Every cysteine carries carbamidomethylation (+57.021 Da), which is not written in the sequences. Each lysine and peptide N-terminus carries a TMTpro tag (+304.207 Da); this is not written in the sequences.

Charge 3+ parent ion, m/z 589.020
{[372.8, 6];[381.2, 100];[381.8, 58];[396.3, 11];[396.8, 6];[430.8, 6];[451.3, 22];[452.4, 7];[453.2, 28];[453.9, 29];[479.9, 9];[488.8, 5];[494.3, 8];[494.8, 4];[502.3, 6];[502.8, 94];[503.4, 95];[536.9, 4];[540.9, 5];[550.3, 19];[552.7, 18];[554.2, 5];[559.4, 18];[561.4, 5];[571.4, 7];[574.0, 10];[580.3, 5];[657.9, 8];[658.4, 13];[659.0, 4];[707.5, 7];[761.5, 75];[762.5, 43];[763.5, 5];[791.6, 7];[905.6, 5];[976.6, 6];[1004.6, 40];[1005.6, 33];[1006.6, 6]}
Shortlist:
  SGTNQLVPNVK (almost certain)
Elemental formula: C65[13C]14H135N17[15N]4O23 | Calculated mass: 1764.0391 Da | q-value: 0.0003 | Protein's organism: Streptomyces formicae | Precursor neutral mass: 1764.038 Da
Labelled peaks: y4(2+) at 381.2; b5(2+) at 396.8; y5(2+) at 430.8; y1 at 451.3; y1 13C at 452.4; b6(2+) at 453.2; b7-H2O(2+) or b7-NH3(2+) at 494.3; b7(2+) at 502.8; b3 at 550.3; b10(2+) at 657.9; y4 at 761.5; y4 13C at 762.5; b6 at 905.6; b7 at 1004.6; b7 13C at 1005.6

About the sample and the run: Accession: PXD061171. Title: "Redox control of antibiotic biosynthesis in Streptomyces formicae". The sample derives from Streptomyces formicae. The proteins were cleaved with trypsin. Mass spectrometer Orbitrap Eclipse, fragmentation CID. Fragment tolerance: 0.5 m/z.